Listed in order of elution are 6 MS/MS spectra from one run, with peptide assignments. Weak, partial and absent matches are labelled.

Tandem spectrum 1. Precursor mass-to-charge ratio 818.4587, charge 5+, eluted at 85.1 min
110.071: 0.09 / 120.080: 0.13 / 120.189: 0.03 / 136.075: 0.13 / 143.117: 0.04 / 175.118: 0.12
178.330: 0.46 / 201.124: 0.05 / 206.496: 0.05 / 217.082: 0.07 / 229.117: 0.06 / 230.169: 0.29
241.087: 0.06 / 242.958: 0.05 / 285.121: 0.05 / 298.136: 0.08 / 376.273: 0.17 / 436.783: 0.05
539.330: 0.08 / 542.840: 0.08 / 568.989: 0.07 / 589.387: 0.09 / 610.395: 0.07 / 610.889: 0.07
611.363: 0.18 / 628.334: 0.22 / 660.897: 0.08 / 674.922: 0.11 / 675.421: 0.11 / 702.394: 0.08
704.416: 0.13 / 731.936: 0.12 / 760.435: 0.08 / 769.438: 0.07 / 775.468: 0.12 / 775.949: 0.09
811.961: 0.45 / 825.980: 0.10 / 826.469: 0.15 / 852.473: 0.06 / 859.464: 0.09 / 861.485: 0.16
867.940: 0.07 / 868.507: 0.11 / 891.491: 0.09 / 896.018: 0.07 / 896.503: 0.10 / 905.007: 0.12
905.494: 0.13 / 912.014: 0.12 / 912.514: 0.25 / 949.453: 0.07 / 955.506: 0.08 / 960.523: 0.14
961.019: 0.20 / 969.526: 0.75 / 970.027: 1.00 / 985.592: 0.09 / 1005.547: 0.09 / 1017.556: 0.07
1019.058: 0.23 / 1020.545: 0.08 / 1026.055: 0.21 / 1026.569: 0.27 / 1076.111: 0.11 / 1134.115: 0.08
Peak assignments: 175.118: y1 +R; 628.334: y5; 985.592: y6 +K(+229.16); 542.840: y7++ +V; 611.363: y8++ +H; 660.897: y9++ +V; 704.416: y10++ +S; 811.961: y12++ +SQ; 868.507: y13++ +L; 912.014: y14++ +S; 760.435: y18+++; 589.387: b3 +(+229.16)-FLV; 610.395: b7++; 674.922: b8++ +E; 731.936: b9++ +N; 775.468: b10++ +S; 825.980: b11++ +T; 861.485: b12++ +A; 905.007: b13++ +S; 969.526: b14++ +E; 1019.058: b15++ +V; 1017.556: y16-NH3++; 896.018: b13-H2O++; 896.503: b13-NH3++; 960.523: b14-H2O++; 961.019: b14-NH3++; 201.124: SL internal; 217.082: SE internal; 229.117: EV internal; 110.071: imm(H); 120.080: imm(F); 230.169: tag ion; 675.421: b8++ M+1; 912.514: y14++ M+1; 970.027: b14++ M+1
Putative peptide: (+229.16)-FLVSVSK(+229.16)ENSTASEVLDSLSQSVHVK(+229.16)PENLR selected as M+1
Confidence in the match: almost certain, 98%
Could also be: nothing close
Modifications: a TMT 6/10/11-plex tag on the N-terminus, a TMT 6/10/11-plex tag on K7 and a TMT 6/10/11-plex tag on K26
Cleavages seen: 20 of 30

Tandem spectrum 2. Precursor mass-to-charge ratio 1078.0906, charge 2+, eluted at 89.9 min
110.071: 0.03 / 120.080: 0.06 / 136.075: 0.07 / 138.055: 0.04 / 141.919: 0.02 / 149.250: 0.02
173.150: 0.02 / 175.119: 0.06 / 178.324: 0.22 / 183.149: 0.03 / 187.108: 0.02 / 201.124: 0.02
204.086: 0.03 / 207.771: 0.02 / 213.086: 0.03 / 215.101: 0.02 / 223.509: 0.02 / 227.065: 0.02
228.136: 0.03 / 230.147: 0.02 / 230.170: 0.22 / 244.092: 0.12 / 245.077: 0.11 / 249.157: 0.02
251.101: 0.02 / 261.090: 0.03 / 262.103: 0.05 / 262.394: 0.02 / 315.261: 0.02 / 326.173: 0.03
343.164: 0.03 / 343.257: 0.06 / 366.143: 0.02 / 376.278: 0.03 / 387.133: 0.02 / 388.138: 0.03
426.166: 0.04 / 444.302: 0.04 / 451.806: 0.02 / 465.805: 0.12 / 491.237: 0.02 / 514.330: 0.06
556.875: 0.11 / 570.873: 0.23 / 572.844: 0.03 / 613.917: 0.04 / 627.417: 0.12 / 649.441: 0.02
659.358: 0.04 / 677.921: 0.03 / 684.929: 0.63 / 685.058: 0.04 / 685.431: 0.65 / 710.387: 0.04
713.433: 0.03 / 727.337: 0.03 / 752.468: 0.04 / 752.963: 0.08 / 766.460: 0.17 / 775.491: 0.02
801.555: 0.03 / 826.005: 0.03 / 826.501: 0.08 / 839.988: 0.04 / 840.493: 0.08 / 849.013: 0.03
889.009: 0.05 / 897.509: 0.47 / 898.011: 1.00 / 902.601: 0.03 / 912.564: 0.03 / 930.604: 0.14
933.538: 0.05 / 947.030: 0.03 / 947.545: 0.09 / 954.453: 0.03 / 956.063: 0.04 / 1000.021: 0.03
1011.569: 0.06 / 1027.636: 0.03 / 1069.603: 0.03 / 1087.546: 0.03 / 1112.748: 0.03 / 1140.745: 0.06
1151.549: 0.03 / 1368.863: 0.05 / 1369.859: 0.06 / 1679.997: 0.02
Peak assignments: 262.103: y2 +QD; 343.257: b1 +(+229.16)-I; 444.302: b2 +T; 801.555: b3 +K(+229.16); 930.604: b4 +E; 1027.636: b5 +P; 1140.745: b6 +I; 627.417: b7++ +I; 1368.863: b8 +D; 684.929: b8++; 766.460: b9++ +Y; 839.988: b10++ +F; 897.509: b11++ +D; 947.030: b12++ +V; 244.092: y2-H2O; 245.077: y2-NH3; 343.164: y3-H2O; 889.009: b11-NH3++; 315.261: a1; 1112.748: a6; 426.166: DYF internal; 120.080: imm(F); 136.075: imm(Y); 230.170: tag ion; 685.431: b8++ M+1; 840.493: b10++ M+1; 898.011: b11++ M+1; 1369.859: b8 M+1
Putative peptide: (+229.16)-ITK(+229.16)EPIIDYFDVQD selected as M+1
Confidence in the match: almost certain, 99%
Could also be: nothing close
Modifications: a TMT 6/10/11-plex tag on the N-terminus and a TMT 6/10/11-plex tag on K3
Cleavages seen: 12 of 13

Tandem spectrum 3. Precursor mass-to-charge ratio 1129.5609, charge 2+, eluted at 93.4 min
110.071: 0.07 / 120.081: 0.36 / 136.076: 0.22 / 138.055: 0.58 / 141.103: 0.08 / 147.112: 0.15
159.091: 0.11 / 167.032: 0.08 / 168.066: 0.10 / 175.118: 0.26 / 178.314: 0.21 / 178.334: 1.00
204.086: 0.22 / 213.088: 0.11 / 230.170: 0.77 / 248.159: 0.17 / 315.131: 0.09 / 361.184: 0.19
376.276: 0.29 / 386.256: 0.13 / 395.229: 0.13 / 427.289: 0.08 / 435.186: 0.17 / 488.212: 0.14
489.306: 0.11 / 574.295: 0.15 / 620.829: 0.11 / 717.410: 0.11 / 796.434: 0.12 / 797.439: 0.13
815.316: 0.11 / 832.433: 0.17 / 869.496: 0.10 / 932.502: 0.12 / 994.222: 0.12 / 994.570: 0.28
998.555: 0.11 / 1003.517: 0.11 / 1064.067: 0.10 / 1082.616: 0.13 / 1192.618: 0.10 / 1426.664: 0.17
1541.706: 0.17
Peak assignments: 175.118: y1 +R; 1426.664: y11; 1541.706: y12 +D; 489.306: b2 +MK(+229.16); 717.410: b4 +ID; 832.433: b5 +D; 574.295: y9-NH3++; 120.081: imm(F); 159.091: imm(W); 230.170: tag ion
Putative peptide: MK(+229.16)IDDMMFVLQGQWMR
Confidence in the match: more likely than not, 70%
Could also be: nothing close

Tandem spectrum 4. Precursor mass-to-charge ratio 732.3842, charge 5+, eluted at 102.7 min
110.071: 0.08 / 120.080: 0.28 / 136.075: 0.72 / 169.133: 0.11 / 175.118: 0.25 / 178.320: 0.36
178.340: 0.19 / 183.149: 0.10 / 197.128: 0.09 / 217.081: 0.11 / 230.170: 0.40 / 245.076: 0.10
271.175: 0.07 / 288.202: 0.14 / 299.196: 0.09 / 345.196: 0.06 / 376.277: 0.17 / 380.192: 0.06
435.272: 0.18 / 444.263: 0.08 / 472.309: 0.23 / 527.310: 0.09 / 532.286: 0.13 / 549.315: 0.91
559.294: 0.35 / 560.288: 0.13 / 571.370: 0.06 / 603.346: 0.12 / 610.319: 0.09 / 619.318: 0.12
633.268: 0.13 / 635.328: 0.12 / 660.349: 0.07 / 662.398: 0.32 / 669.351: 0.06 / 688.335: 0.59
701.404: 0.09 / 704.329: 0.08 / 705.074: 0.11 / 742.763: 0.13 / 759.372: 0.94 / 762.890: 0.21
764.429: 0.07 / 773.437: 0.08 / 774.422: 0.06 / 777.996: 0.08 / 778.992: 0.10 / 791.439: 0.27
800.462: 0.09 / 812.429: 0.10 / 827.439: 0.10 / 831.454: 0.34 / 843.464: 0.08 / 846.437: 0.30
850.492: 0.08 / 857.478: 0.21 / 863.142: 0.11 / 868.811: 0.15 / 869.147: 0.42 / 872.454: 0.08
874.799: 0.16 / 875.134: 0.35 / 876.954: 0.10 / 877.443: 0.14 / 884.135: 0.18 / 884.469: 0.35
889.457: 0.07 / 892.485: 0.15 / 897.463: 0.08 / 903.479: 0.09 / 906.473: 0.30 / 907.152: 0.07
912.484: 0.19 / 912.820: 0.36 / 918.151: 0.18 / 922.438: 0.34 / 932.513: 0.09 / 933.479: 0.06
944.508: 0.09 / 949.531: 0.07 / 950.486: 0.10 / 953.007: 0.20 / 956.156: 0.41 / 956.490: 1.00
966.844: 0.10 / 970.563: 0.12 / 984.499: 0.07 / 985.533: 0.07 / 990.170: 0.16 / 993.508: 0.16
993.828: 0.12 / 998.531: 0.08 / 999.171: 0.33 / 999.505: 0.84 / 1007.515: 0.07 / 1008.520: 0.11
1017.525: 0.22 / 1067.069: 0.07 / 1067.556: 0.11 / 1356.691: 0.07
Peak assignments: 175.118: y1 +R; 288.202: y2 +L; 435.272: y3 +F; 549.315: y4 +N; 662.398: y5 +I; 791.439: y6 +E; 906.473: y7 +D; 1007.515: y8 +T; 953.007: y16++; 1017.525: y17++ +E; 1067.069: y18++ +V; 868.811: y20+++ +NK(+229.16); 912.484: y21+++ +M; 966.844: y22+++ +Y; 345.196: b1 +(+229.16)-D; 444.263: b2 +V; 559.294: b3 +D; 688.335: b4 +E; 759.372: b5 +A; 922.438: b6 +Y; 762.890: b9++ +MNK(+229.16); 812.429: b10++ +V; 876.954: b11++ +E; 933.479: b12++ +L; 827.439: b17+++; 846.437: b18+++ +G; 884.135: b19+++ +L; 956.156: b21+++ +TD; 999.171: b22+++ +E; 271.175: y2-NH3; 532.286: y4-NH3; 773.437: y6-H2O; 774.422: y6-NH3; 944.508: y16-NH3++; 1008.520: y17-H2O++; 217.081: ES internal; 245.076: DE internal; 472.309: NK(+229.16) internal; 603.346: MNK(+229.16) internal; 120.080: imm(F); 136.075: imm(Y); 230.170: tag ion; 869.147: y20+++ M+1; 884.469: b19+++ M+1; 912.820: y21+++ M+1; 956.490: b21+++ M+1; 999.505: b22+++ M+1
Putative peptide: (+229.16)-DVDEAYMNK(+229.16)VELESRLEGLTDEINFLR selected as M+1
Confidence in the match: almost certain, 99%
Could also be: nothing close
Modifications: a TMT 6/10/11-plex tag on the N-terminus and a TMT 6/10/11-plex tag on K9
Cleavages seen: 21 of 26

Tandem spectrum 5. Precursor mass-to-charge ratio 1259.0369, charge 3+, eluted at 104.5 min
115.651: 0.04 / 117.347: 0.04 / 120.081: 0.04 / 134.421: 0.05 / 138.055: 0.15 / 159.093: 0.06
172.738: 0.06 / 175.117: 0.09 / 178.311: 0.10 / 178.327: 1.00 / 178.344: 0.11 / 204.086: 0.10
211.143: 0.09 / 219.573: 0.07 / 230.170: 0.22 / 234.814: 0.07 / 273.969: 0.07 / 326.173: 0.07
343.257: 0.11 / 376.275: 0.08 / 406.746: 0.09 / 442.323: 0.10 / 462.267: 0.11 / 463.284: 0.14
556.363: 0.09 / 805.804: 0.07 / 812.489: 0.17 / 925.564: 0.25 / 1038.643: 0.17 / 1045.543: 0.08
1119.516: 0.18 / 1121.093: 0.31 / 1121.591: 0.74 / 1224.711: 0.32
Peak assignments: 175.117: y1 +R; 462.267: y4 +SIS; 1119.516: y9; 1121.093: y17++; 343.257: b1 +(+229.16)-L; 442.323: b2 +V; 556.363: b3 +N; 812.489: b5 +QQ; 925.564: b6 +L; 1038.643: b7 +L; 1224.711: b9 +AD; 326.173: DPL internal; 120.081: imm(F); 230.170: tag ion; 1121.591: y17++ M+1
Putative peptide: (+229.16)-LVNQQLLADPLVPPQLTIK(+229.16)DFYMTDSISR selected as M+1
Confidence in the match: highly likely, 90%
Could also be: nothing close
Modifications: a TMT 6/10/11-plex tag on the N-terminus and a TMT 6/10/11-plex tag on K19
Cleavages seen: 11 of 28

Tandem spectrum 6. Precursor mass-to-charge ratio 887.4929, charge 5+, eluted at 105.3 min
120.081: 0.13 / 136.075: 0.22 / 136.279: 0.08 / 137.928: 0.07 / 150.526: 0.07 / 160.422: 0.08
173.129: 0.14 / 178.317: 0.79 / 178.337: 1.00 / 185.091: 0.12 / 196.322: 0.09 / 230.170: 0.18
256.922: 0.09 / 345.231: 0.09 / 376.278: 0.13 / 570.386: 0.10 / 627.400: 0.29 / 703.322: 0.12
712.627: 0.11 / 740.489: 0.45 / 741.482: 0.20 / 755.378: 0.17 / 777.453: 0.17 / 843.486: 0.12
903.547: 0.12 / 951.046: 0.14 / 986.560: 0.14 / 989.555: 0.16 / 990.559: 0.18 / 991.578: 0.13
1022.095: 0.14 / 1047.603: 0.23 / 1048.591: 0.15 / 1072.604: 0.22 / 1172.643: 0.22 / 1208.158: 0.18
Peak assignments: 777.453: y7; 989.555: y9 +PD; 843.486: y13++; 570.386: b3 +(+229.16)-VIQ; 627.400: b4 +G; 740.489: b5 +L; 903.547: b6 +Y; 1047.603: b8 +SG; 136.075: imm(Y); 230.170: tag ion; 990.559: y9 M+1
Putative peptide: (+229.16)-VIQGLYSGVTTVELDTLAAETAATLTTK(+229.16)HPDYAILAAR selected as M+1
Confidence in the match: about even, 60%
Could also be: nothing close

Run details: Organism: Homo sapiens. Sample conditions: material: cultured cells. The protease used was trypsin. These are HCD spectra acquired on Orbitrap Fusion Lumos.